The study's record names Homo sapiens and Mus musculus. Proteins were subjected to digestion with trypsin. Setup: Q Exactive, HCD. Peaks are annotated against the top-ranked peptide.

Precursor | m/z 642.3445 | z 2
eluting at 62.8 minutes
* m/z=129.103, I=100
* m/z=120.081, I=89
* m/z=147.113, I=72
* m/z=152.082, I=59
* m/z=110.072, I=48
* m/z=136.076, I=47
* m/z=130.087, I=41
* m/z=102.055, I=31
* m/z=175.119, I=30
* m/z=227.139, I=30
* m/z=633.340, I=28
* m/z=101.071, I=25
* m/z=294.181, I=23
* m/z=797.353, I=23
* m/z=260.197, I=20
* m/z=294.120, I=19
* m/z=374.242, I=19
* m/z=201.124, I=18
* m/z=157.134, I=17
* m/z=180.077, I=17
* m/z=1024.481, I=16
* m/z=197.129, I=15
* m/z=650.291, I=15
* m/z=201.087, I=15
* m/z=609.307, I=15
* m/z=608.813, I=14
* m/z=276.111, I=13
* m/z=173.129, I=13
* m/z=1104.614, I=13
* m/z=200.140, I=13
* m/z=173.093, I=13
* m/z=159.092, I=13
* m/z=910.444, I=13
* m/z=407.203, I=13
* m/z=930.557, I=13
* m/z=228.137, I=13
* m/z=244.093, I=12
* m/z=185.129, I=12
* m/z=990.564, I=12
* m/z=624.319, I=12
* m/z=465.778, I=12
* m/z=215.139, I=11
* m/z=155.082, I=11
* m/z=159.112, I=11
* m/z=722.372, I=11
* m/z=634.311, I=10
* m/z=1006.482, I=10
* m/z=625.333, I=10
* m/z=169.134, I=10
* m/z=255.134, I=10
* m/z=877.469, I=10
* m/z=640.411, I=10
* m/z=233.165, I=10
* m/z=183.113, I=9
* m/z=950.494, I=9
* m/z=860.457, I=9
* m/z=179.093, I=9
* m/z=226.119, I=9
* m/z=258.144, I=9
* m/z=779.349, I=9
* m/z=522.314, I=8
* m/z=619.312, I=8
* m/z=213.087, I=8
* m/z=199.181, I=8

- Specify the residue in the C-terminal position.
  Lysine, i.e. K.

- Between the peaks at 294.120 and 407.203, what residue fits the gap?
  The step is 113.083; leucine or isoleucine (L/I) has residue mass 113.084 and matches it.

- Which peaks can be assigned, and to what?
  101.071: Q immonium | 110.072: H immonium | 120.081: F immonium | 129.103: y1-H2O | 130.087: y1-NH3 | 147.113: y1 | 152.082: a1 | 180.077: b1 | 200.140: NL-CO internal | 228.137: NL internal | 244.093: QD internal | 260.197: y2 | 276.111: b2-H2O | 294.120: b2 | 374.242: y3 | 407.203: b3 | 633.340: p-H2O 2+ | 650.291: b5 | 779.349: b6-H2O | 797.353: b6 | 860.457: y7-NH3 | 877.469: y7 | 910.444: b7 | 990.564: y8 | 1006.482: b8-H2O | 1024.481: b8 | 1104.614: y9

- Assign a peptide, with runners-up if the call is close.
  [Acetyl]-HNLQDFINIK (90%)

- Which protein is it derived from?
  Microtubule-associated protein 1B (MAP1B, P46821, Homo sapiens), residues 204 to 213 (shared; other genes: 1).

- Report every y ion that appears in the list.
  y1, y2, y3, y7, y8 and y9.

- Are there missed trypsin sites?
  The peptide contains none.

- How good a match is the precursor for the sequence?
  The expected m/z is 642.3408, making the error +5.8 ppm.